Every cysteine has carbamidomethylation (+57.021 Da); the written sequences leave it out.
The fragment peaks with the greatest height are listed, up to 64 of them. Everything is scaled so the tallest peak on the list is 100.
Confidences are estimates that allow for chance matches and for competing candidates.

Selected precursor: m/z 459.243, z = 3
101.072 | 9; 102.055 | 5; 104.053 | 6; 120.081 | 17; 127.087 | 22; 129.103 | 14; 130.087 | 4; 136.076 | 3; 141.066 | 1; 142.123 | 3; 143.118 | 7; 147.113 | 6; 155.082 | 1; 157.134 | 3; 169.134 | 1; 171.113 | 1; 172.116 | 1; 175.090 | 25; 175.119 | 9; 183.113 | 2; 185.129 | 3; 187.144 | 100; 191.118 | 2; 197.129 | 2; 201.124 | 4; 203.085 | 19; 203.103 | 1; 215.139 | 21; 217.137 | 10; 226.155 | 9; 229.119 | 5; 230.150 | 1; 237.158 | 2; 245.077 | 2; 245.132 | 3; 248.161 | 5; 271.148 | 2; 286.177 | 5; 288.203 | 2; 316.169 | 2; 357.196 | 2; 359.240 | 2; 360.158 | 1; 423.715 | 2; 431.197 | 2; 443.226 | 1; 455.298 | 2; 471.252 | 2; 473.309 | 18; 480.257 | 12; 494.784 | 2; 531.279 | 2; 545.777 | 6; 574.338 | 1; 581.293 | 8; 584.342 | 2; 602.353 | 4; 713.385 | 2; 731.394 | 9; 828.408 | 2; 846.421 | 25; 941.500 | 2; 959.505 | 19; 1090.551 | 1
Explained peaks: 147.113 [y1], 248.161 [y2], 473.309 [y4], 237.158 [y4²⁺], 602.353 [y5], 731.394 [y6], 846.421 [y7], 423.715 [y7²⁺], 959.505 [y8], 480.257 [y8²⁺], 1090.551 [y9], 545.777 [y9²⁺], 581.293 [y10²⁺], 215.139 [b2], 286.177 [b3], 129.103 [y1-H2O], 130.087 [y1-NH3], 230.150 [y2-H2O], 455.298 [y4-H2O], 584.342 [y5-H2O], 713.385 [y6-H2O], 357.196 [y6-H2O²⁺], 828.408 [y7-H2O], 941.500 [y8-H2O], 471.252 [y8-H2O²⁺], 197.129 [b2-H2O], 187.144 [a2], 157.134 [internal LA-CO], 175.090 [internal AM-CO], 185.129 [internal LA], 201.124 [internal LD-CO], 203.085 [internal AM], 217.137 [internal ML-CO], 226.155 [internal PK], 229.119 [internal LD], 245.077 [internal DE], 245.132 [internal ML], 316.169 [internal LAM], 360.158 [internal MLD], 431.197 [internal AMLD], 102.055 [E immonium], 104.053 [M immonium]
Best candidate: TLAMLDEEPKTK
Confidence: confident
Mods: none
Calculated monoisotopic mass: 1374.7065 Da
Intensity explained: 80%
Bond coverage: 9 of 11
Taxon: Homo sapiens
Measured neutral mass: 1374.707 Da

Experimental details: Sample from Homo sapiens. Sample details: strain: K562; material: nuclear fraction; extract: total protein; method: nanoLC-MS/MS Q Exactive Plus, data-dependent. Enzyme used for proteolysis: trypsin. The data were collected using HCD fragmentation.